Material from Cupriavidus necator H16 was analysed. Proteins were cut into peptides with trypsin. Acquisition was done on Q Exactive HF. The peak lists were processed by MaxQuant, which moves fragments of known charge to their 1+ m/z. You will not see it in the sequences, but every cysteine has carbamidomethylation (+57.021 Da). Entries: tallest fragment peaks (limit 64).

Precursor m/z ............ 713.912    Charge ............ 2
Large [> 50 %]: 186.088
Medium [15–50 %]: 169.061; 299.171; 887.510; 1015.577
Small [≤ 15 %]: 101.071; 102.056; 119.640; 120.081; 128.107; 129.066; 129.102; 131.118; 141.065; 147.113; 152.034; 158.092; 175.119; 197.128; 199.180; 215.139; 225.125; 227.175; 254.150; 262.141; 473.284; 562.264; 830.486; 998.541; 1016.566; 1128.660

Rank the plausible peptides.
{"GQLLQGPFLNALR": "99%"}

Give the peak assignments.
101.071 = imm. Q, 120.081 = imm. F, 158.092 = a2, 169.061 = b2-NH3, 175.119 = y1, 186.088 = b2, 199.180 = internal LL-CO, 227.175 = internal LL, 299.171 = b3, 473.284 = y4, 830.486 = y7, 887.510 = y8, 998.541 = y9-NH3, 1015.577 = y9, 1128.660 = y10

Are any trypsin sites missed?
Count: 0.

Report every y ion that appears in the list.
y1, y4, y7, y8, y9 and y10.